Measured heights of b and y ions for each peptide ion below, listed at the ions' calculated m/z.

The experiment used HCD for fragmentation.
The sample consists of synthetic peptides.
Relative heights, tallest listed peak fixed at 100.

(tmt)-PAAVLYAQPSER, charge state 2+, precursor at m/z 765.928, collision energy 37
175.119 81 y1
304.162 6 y2
327.223 5 b1
398.260 63 b2
469.297 100 b3
488.246 47 y4
568.366 92 b4
616.305 12 y5
681.450 91 b5
687.342 21 y6
844.513 44 b6
850.405 27 y7
915.550 32 b7
963.489 35 y8
1043.609 23 b8
1062.558 20 y9
1133.595 23 y10
1204.632 20 y11
1356.736 11 b11

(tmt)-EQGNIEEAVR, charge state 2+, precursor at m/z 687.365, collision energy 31
175.119 100 y1
274.187 6 y2
345.224 64 y3
359.213 58 b1
474.267 62 y4
487.271 27 b2
544.293 9 b3
603.310 9 y5
658.336 39 b4
716.394 8 y6
771.420 41 b5
830.437 8 y7
887.458 33 y8
900.462 65 b6
1015.517 46 y9
1029.505 66 b7
1100.542 55 b8
1199.611 47 b9

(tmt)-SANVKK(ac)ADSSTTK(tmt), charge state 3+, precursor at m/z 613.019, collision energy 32
376.276 37 y1
450.279 27 b6++
477.323 60 y2
485.798 19 b7++
543.311 25 b8++
578.371 77 y3
586.827 6 b9++
601.351 13 b4
665.403 50 y4
729.446 32 b5
752.435 62 y5
867.462 100 y6
899.551 5 b6
938.499 40 y7
1108.605 11 y8

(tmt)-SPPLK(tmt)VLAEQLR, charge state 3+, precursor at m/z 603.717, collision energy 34
175.119 35 y1
288.203 3 y2
317.202 63 b1
416.262 20 y3
491.328 28 b5++
540.863 33 b6++
545.304 3 y4
593.379 10 y8++
597.405 37 b7++
616.341 11 y5
624.392 2 b4
632.923 28 b8++
649.922 2 y9++
697.445 37 b9++
698.448 20 y10++
729.425 10 y6
746.974 100 y11++
761.474 28 b10++
818.016 15 b11++
1395.889 1 y10